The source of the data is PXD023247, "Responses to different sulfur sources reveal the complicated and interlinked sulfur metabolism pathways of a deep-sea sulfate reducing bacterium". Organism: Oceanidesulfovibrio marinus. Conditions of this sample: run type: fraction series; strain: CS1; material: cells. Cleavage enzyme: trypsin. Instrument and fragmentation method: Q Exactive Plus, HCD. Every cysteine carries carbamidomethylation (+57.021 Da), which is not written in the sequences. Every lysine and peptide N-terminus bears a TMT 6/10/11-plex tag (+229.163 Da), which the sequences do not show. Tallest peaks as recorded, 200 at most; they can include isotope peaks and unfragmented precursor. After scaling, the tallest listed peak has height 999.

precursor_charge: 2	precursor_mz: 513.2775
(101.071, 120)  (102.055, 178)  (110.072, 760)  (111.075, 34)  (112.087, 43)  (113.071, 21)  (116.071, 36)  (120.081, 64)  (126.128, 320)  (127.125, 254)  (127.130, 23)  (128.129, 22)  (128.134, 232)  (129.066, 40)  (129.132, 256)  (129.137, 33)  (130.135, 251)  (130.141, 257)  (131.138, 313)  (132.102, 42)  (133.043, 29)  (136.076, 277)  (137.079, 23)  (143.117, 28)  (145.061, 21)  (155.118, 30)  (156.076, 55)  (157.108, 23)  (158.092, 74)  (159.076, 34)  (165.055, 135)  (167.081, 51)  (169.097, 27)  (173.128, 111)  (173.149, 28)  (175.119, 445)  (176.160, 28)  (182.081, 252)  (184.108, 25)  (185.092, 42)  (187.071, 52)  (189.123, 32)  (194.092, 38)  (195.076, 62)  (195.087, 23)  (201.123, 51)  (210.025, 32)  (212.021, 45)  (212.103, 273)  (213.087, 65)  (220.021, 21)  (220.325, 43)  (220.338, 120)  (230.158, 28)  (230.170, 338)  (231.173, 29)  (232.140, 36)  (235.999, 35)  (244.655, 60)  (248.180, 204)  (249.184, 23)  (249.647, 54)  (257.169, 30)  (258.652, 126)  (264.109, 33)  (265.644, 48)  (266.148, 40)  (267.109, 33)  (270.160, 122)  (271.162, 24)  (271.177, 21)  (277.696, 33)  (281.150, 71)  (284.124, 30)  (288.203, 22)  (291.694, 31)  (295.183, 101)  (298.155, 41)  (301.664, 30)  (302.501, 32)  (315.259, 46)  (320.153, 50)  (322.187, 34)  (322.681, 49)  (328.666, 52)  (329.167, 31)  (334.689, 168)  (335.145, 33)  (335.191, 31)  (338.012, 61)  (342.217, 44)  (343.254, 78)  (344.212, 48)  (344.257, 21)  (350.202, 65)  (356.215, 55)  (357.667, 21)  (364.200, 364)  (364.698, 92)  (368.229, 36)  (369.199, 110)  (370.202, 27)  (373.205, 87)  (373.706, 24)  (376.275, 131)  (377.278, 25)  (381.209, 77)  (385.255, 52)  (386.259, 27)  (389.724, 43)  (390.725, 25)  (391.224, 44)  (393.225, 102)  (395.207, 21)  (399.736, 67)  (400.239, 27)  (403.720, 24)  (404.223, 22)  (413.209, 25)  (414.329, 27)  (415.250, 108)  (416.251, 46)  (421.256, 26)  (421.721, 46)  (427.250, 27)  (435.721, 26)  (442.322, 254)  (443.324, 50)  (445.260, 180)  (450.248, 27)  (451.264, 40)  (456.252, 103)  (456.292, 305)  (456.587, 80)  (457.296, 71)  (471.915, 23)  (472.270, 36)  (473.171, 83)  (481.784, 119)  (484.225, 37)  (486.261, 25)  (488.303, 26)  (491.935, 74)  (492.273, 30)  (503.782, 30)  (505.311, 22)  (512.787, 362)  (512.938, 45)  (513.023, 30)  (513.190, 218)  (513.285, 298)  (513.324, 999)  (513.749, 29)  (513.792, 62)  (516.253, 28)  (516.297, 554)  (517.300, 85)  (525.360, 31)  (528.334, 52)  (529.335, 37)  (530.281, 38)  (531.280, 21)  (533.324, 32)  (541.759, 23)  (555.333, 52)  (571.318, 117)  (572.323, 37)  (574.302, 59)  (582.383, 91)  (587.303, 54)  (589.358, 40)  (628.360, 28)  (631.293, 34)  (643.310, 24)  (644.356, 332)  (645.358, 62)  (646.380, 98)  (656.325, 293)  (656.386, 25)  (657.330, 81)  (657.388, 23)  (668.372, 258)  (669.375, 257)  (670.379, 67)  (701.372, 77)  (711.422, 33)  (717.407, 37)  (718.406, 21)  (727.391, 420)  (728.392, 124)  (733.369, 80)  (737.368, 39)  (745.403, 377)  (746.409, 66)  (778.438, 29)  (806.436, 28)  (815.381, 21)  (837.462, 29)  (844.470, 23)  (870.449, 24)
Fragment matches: {"182.08": "y1", "281.15": "y2", "344.21": "b1", "445.26": "b2", "516.30": "b3", "644.36": "b4", "745.40": "b5", "844.47": "b6", "427.25": "b2-H2O", "727.39": "b5-H2O", "488.30": "a3", "717.41": "a5", "101.07": "Imm-Q", "136.08": "Imm-Y", "230.17": "whole tag", "126.13": "reporter", "127.13": "reporter", "127.13": "reporter", "128.13": "reporter", "128.13": "reporter", "129.13": "reporter", "129.14": "reporter", "130.14": "reporter", "130.14": "reporter", "131.14": "reporter", "137.08": "Imm-Y isotope", "231.17": "whole tag isotope", "517.30": "b3 isotope", "645.36": "b4 isotope", "718.41": "a5 isotope", "728.39": "b5-H2O isotope", "746.41": "b5 isotope"}
Best match: NTAQTVY (confidence 0.98)
Mods: only the fixed ones | Molecular formula: C42[13C]4H73N10[15N]O15 | Mass error: +1.2 ppm | Share of listed intensity explained: 30% | Backbone bonds with an ion: 6 of 6 | Protein: Tfp pilus assembly protein PilF (DQK91_00695, A0A6P1ZPP2) | Residues: 34-40 | Measured neutral mass: 1024.540 Da | Order not fixed by the main ion series: none